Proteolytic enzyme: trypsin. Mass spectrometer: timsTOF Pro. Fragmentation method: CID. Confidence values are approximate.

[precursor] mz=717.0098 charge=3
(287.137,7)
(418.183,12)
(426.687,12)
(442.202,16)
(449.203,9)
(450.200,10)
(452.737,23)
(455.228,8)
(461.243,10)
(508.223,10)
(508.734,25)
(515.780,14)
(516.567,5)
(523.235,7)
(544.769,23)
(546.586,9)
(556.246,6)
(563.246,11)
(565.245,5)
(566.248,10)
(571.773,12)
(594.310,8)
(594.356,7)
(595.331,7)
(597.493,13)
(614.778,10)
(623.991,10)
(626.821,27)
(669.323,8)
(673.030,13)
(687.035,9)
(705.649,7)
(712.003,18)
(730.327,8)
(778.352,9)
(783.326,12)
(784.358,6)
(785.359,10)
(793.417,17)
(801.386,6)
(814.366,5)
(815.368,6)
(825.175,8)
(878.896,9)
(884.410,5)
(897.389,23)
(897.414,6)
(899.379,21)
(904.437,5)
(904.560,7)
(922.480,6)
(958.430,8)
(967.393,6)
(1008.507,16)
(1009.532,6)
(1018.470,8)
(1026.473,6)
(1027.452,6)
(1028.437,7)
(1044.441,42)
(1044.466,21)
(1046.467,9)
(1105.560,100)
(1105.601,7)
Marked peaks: y8 = 793.417; y9 2+ +Q = 461.243; y10 +S = 1008.507; y11 +P = 1105.560; y12 2+ +F = 626.821; b5 = 508.223; b6 +G = 565.245; b9 +FAN = 897.389; b9 2+ = 449.203; b10 +F = 1044.466; b12 2+ +PS = 614.778; b15 2+ +QQA = 778.352; y9-NH3 = 904.437; y9-NH3 2+ = 452.737; y11-NH3 2+ = 544.769; b10-NH3 = 1027.452
Putative IDs:
#1 NHQGAGFANFPSQQAASAFAK	0.90
Formula: C95H137N29O29; Calculated mass: 2148.0137 Da; Matched intensity: 40%; Cleavages seen: 8 of 20; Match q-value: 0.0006; Order taken from the database: N1-A5, F7-N9, Q14-A15, A16-K21